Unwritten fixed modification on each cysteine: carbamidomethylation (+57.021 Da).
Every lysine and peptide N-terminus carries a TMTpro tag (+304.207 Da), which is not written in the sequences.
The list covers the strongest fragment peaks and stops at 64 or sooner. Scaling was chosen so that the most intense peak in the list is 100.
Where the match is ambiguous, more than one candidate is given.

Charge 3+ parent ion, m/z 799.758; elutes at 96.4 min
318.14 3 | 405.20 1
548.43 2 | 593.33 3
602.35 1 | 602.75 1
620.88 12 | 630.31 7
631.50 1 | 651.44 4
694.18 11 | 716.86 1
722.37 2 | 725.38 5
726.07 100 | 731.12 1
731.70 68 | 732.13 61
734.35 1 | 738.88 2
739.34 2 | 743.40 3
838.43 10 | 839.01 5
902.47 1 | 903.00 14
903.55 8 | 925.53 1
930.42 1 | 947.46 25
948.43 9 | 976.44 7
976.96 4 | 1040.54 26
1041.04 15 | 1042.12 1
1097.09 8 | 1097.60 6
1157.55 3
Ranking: {"DKDTGDPLPGAEFQLW": "90%"}
Modifications: only the fixed ones | Theoretical neutral mass: 2396.2509 Da | Matched intensity: 51% | Backbone bonds with an ion: 7 of 15 | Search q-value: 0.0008 | Protein match: Choice-of-anchor A family protein (KY5_0764, A0A291Q2F1) | Residues: 498-513 | Observed mass: 2396.252 Da | Termini: one end was not made by the enzyme
Fragment matches: 318.14 (y2); 593.33 (y4); 722.37 (y5); 947.46 (y8); 1157.55 (y10); 620.88 (b6++); 726.07 (b8++); 838.43 (b11++); 903.00 (b12++); 976.44 (b13++); 1040.54 (b14++); 1097.09 (b15++); 948.43 (y8 isotope)

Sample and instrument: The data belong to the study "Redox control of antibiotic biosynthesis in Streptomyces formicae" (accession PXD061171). Sample organism: Streptomyces formicae. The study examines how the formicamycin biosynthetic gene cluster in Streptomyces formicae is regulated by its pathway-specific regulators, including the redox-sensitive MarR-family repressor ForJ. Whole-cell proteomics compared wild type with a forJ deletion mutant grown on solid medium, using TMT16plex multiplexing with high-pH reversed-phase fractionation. The sample: material: whole-cell biomass; medium: SFM agar; time: 5 days growth. Digestion: trypsin. Recorded with CID fragmentation (instrument: Orbitrap Eclipse). Fragments were measured at unit resolution, so match them within 0.5 m/z.